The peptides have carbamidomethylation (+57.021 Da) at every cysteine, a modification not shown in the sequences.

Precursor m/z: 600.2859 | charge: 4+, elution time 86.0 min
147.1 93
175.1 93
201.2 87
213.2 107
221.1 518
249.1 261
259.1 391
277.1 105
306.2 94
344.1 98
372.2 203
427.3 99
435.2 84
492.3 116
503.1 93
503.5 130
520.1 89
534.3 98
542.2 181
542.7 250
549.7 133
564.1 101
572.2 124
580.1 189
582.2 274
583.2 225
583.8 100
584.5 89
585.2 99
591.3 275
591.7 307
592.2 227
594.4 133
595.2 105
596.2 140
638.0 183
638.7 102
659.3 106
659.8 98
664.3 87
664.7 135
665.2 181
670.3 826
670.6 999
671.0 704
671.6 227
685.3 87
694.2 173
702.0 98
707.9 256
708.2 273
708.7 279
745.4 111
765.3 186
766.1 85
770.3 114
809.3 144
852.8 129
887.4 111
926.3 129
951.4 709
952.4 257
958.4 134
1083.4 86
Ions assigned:
  175.1 y1
  770.3 y7
  1083.4 y10
  659.3 y12²⁺
  670.6 y19³⁺
  708.2 y20³⁺
  277.1 b2
  259.1 b2-H2O
  372.2 b3-H2O
  249.1 a2
Peptide: EM[+15.9949]LPGTLHGEPHPSEGPWGTPR (90%)
Calculated monoisotopic mass: 2397.1172 Da; Error: -1.1 ppm; Explained intensity: 21%; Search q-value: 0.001; Species: Mus musculus; Precursor neutral mass: 2397.114 Da

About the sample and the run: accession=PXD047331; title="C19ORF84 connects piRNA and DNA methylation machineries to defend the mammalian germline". The biological material was derived from Mus musculus. The sample was digested using trypsin. Instrument = Orbitrap Fusion Lumos; fragmentation = HCD. Fragment tolerance: 0.5 m/z.